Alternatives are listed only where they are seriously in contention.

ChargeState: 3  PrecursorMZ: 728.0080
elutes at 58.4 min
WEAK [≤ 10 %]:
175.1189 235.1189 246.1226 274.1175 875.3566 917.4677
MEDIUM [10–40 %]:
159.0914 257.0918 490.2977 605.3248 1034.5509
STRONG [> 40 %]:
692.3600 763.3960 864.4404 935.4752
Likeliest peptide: WSPHHNC(cam)TQVATASDTTLR [99%]
Formula: C91H140N30O31S | Error: +0.0 ppm | Intensity explained: 95% | Bonds covered: 9 of 18 | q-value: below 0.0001 | From protein: EARP and GARP complex-interacting protein 1 (Eipr1, Q8K0G5) | Position in protein: 192-210 | Protein's organism: Mus musculus | Measured neutral mass: 2181.002 Da | Residues the ladder does not order: W1-S2, P3-Q9, T16-L18
Peak assignments:
y1	175.12
y4	490.30
y5	605.32
y6	692.36
y7	763.40
y8	864.44
y9	935.48
y10	1034.55
b2	274.12
y9-H2O	917.47
a2	246.12
internal PH	235.12
Imm-W	159.09

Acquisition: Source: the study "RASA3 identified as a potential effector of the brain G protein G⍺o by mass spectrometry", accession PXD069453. The sample was taken from Mus musculus. Sample details: material: whole brain lysate immunoprecipitate; treatment: control IgG IP; extract: gel plug in-gel tryptic digest. Cleavage enzyme: trypsin. Mass spectrometer used: Q Exactive Plus.